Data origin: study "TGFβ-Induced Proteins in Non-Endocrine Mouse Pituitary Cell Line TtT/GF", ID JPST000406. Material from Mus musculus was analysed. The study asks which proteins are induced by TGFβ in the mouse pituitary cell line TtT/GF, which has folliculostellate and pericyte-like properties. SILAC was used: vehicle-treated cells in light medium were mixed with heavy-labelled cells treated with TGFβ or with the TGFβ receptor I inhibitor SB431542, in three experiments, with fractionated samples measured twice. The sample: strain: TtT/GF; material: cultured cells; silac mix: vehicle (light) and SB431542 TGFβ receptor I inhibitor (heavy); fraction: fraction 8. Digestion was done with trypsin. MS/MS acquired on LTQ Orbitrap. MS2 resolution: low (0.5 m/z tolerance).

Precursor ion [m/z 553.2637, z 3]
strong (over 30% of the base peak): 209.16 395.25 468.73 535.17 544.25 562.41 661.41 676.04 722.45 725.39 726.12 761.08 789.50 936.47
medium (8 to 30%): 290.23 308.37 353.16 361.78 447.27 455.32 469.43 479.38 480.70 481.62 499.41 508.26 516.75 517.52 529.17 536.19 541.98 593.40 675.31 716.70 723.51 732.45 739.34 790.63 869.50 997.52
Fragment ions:
m/z 447.27: y3 +HER[Label:13C(6)]
m/z 562.41: y4 +D
m/z 661.41: y5 +V
m/z 732.45: y6 +A
m/z 789.50: y7 +G
m/z 395.25: y7++
m/z 936.47: y8 +F
m/z 468.73: y8++
m/z 676.04: y12++
m/z 725.39: y13++ +V
m/z 761.08: y14++ +A
m/z 209.16: b2 +HA
m/z 308.37: b3 +V
m/z 479.38: b5 +GN
m/z 593.40: b6 +N
m/z 722.45: b7 +E
m/z 361.78: b7++
m/z 869.50: b8 +F
m/z 997.52: b10 +GA
m/z 499.41: b10++
m/z 739.34: b14++
m/z 290.23: b3-H2O
m/z 723.51: b7 isotope
m/z 790.63: y7 isotope
Proposed sequence: HAVGNNEFGAVDHER[Label:13C(6)] (prob. 99%)
Elemental formula: C63[13C]6H102N24O24 | Matched intensity: 69% | Species: Mus musculus | Stretches of unproven order: G4-N5, H13-E14